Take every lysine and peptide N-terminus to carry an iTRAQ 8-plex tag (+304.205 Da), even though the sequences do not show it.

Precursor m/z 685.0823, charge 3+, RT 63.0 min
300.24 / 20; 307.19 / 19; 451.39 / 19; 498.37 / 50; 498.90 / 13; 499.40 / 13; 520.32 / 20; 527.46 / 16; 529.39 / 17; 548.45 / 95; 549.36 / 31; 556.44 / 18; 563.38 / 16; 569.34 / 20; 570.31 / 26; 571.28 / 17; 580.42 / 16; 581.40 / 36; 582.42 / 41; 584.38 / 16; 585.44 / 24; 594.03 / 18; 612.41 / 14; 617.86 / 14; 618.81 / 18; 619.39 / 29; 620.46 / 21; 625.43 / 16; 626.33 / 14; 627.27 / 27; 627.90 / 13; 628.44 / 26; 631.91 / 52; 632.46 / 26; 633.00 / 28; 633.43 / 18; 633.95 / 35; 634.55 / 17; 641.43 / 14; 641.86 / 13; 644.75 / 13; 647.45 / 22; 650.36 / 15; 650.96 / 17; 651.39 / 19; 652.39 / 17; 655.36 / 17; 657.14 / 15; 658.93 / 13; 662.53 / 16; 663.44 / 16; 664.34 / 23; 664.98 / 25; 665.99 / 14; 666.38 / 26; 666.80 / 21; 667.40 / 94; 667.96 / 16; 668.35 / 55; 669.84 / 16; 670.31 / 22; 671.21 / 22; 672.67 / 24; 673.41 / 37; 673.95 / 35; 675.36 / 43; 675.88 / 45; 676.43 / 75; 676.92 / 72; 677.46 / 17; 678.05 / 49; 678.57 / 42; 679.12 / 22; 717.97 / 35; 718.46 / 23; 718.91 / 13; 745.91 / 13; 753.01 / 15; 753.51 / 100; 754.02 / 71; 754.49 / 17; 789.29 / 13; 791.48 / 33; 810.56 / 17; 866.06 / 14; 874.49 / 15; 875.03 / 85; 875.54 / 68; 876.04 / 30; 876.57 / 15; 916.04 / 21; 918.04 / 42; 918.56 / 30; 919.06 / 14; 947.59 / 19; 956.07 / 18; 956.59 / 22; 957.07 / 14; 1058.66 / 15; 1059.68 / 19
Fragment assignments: b9^2 = 753.51 | y2 = 548.45 | b6^2 = 631.91 | b3^2 = 498.37 | b5^2 = 582.42 | b8^2 = 717.97 | y5 = 791.48 | y2 13C = 549.36 | y3 = 619.39 | y1 = 451.39 | y10^2 = 810.56 | b2 = 563.38 | y8 = 1058.66 | y9^2 = 745.91
Proposed sequence: EEKPAVTAAPK
Assignment confidence: very high, 99%
Mods: only the fixed ones
Formula: C71[13C]21H157N22[15N]3O26
Precursor error: -4.7 ppm
Intensity explained: 20%
Cleavages seen: 8 of 10
Protein: Alpha-crystallin B chain (Cryab, P23928)
Position in protein: 164-174

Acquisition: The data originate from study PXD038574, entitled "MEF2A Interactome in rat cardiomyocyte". The sample is from Rattus norvegicus. Protein cleavage by trypsin. Run on Orbitrap Fusion, fragmented with CID. Fragment tolerance: 0.5 m/z.